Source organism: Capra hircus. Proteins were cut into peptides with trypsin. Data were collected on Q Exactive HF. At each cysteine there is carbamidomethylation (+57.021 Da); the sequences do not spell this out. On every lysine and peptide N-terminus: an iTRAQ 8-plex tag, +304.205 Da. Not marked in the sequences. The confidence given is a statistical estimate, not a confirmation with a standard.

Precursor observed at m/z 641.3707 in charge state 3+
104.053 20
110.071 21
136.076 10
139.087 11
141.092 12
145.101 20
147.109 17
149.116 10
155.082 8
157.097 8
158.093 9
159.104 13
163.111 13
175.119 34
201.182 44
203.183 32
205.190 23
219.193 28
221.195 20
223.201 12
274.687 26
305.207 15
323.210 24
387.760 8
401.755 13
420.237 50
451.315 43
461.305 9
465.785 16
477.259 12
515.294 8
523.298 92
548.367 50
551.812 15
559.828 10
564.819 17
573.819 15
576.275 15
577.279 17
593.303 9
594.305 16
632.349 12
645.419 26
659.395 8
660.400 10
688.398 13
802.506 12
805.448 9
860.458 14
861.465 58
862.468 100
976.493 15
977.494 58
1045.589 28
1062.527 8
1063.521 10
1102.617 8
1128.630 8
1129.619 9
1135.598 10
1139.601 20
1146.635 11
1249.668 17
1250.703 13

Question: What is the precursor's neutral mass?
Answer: 1921.090 Da [(m/z − 1.00728) × 3].

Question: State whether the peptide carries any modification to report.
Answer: No.

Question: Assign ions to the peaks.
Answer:
mz,ion
104.053,immonium M
274.687,y2++
323.210,y3++
401.755,b4++
451.315,y1
461.305,b1
465.785,b5++
523.298,b6++
548.367,y2
564.819,b7-H2O++
573.819,b7++
645.419,y3
802.506,b4
1045.589,b6
1128.630,b7-H2O
1129.619,b7-NH3
1146.635,b7

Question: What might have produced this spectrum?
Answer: RIVEQDTMPPK 0.99

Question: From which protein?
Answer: RNA helicase (DDX3X, A0A452G0P2), residues 362 to 372; the same sequence is also encoded elsewhere (other genes: 1).